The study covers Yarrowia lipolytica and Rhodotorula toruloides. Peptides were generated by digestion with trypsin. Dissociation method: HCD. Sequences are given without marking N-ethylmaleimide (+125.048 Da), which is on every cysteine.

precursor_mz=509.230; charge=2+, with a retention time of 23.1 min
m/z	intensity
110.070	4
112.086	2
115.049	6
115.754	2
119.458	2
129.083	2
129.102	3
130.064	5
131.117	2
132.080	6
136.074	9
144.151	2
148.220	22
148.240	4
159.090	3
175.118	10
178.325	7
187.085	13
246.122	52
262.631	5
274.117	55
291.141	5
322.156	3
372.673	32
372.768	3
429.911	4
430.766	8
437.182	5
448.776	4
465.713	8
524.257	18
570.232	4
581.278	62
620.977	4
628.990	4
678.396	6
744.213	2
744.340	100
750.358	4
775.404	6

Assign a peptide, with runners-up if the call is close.
SWYGPHDR [confident, 99%]

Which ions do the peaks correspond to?
744.340: y6
581.278: y5
274.117: b2
246.122: a2
372.673: y6²⁺
524.257: y4
175.118: y1
136.074: immonium Y
465.713: y7²⁺
437.182: b3
262.631: y4²⁺
291.141: y5²⁺
110.070: immonium H
159.090: immonium W
112.086: immonium R-NH3

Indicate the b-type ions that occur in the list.
b2 and b3.

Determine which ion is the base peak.
For m/z 744.340, the assignment is y6: the last 6 residues (YGPHDR), charge 1+.